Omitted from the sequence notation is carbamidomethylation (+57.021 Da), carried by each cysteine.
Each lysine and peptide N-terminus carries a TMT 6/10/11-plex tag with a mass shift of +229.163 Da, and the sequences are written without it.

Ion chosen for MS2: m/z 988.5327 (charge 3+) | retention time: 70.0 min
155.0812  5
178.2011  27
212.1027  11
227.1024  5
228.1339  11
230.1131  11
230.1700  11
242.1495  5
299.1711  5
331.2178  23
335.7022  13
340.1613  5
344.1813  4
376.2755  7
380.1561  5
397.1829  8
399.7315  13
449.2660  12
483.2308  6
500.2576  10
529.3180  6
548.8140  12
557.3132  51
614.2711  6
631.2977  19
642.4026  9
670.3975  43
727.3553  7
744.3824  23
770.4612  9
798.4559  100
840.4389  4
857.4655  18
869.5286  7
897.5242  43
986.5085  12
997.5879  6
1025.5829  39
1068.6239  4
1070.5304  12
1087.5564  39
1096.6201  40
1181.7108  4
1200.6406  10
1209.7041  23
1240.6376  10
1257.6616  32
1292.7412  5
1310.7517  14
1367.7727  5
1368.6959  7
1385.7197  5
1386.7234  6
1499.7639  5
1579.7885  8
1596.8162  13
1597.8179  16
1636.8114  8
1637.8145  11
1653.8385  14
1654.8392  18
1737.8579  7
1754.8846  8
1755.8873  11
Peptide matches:
* TPEIQVQALTGPNQGITEILMNRPN	99%
Elemental formula: C125[13C]4H216N35[15N]O41S | Precursor mass error: +0.5 ppm | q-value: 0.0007 | Protein match: Enoyl-CoA hydratase domain-containing protein 2, mitochondrial (Echdc2, Q3TLP5) | Residues: 31-55 | Protein's organism: Mus musculus | Termini: one end was not made by the enzyme | Residues whose order the peaks leave open: P2-E3, N22-R23, P24-N25
Labelled peaks: 230.1131 y2, 500.2576 y4, 631.2977 y5, 744.3824 y6, 857.4655 y7, 986.5085 y8, 1087.5564 y9, 1200.6406 y10, 1257.6616 y11, 1385.7197 y12, 1499.7639 y13, 1596.8162 y14, 1653.8385 y15, 1754.8846 y16, 331.2178 b1, 557.3132 b3, 670.3975 b4, 798.4559 b5, 897.5242 b6, 1025.5829 b7, 1096.6201 b8, 1209.7041 b9, 1310.7517 b10, 1367.7727 b11, 212.1027 y2-18, 483.2308 y4-17, 614.2711 y5-17, 727.3553 y6-17, 840.4389 y7-17, 1070.5304 y9-17, 1240.6376 y11-17, 1368.6959 y12-17, 1579.7885 y14-17, 1636.8114 y15-17, 1737.8579 y16-17, 1292.7412 b10-18, 529.3180 a3, 642.4026 a4, 770.4612 a5, 869.5286 a6, 997.5879 a7, 1068.6239 a8, 1181.7108 a9, 155.0812 internal-GP, 227.1024 internal-PE, 228.1339 internal-QV, 242.1495 internal-IQ, 299.1711 internal-VQA, 340.1613 internal-PNQ, 344.1813 internal-ITE, 397.1829 internal-GPNQ, 230.1700 whole tag, 1386.7234 y12+i, 1597.8179 y14+i, 1637.8145 y15-17+i, 1654.8392 y15+i, 1755.8873 y16+i

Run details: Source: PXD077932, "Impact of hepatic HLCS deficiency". Source organism: Mus musculus. Conditions of this sample: run type: fraction series; material: liver; genotype: Hlcs floxed; time: 24 h fasted; tmt mix: eGFP-injected control and iCre-injected Hlcs liver knockout; fraction: 7. The enzyme used for digestion was trypsin. Spectra were recorded on Orbitrap Fusion Lumos using HCD fragmentation.